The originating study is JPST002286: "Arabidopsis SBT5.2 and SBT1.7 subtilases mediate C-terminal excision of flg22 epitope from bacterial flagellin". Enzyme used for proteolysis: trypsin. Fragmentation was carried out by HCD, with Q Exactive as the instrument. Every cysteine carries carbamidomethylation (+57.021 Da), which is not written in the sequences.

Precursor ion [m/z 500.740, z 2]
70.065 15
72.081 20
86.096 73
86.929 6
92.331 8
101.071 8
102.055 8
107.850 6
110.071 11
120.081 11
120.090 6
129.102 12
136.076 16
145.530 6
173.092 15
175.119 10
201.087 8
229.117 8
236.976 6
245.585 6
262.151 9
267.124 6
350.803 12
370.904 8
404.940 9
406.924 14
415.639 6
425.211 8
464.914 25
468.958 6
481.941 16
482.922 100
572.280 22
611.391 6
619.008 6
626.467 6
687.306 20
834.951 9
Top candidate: EALDFYSR (confidence 0.99)
Modifications: none | Bond coverage: 6 of 7 | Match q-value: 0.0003 | Neutral mass: 999.465 Da
Fragment ions:
86.096 imm. L/I
102.055 a1+
120.081 imm. F
136.076 imm. Y
173.092 a2+
175.119 y1+
201.087 b2+
262.151 y2+
425.211 y3+
572.280 y4+
687.306 y5+